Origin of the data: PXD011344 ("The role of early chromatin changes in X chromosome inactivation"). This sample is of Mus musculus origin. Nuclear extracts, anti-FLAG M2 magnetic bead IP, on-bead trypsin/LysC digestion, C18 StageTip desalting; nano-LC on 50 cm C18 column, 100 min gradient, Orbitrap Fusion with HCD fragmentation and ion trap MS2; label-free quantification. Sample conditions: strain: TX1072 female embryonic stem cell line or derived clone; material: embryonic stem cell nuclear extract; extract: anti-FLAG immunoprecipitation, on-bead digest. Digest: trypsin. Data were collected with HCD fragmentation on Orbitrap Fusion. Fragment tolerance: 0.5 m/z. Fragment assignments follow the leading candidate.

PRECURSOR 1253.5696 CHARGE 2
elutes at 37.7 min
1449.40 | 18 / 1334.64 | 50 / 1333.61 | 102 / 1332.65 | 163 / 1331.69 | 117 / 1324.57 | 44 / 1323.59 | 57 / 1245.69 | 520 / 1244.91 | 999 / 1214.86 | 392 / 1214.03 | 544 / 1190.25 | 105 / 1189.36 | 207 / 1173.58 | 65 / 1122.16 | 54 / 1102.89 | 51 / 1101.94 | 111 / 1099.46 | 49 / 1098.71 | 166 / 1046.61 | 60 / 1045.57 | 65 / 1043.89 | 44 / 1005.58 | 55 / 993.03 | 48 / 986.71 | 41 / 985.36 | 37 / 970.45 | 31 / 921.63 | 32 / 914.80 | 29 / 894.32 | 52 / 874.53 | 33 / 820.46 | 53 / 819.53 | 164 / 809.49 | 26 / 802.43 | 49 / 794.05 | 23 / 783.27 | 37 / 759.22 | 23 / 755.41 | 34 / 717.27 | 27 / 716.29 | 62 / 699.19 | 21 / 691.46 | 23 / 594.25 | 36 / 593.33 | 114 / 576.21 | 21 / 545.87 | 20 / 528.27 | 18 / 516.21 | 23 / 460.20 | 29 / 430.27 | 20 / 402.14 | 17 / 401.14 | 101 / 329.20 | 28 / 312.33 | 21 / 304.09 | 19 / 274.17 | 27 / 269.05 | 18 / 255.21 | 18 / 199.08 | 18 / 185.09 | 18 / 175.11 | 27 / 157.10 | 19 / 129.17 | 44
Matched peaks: 175.11 is y1 +R, 329.20 is y3 +GP, 430.27 is y4 +T, 593.33 is y5 +Y, 819.53 is y7 +PE, 1005.58 is y9 +SV, 1173.58 is y11 +PA, 1189.36 is y22++, 401.14 is b3 +ERD, 716.29 is b5 +WE, 1333.61 is b12, 157.10 is y1-H2O, 255.21 is y2-NH3, 576.21 is y5-NH3, 1101.94 is y21-H2O++, 699.19 is b5-NH3, 1244.91 is parent-H2O++, 402.14 is b3 13C, 594.25 is y5 13C, 717.27 is b5 13C, 820.46 is y7 13C, 1334.64 is b12 13C
Sequence: ERDWENGSNASSPASVPEYTGPR (90%)
PTMs: none | Error: +3.6 ppm | Cleavages seen: 10 of 22 | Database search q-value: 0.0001 | Protein match: Calmodulin-regulated spectrin-associated protein 3 (Camsap3, Q80VC9) | Neutral mass: 2505.125 Da | Residues whose order the peaks leave open: R2-D3, W4-E5, N6-S12, P13-A14, S15-V16, P17-E18, G21-P22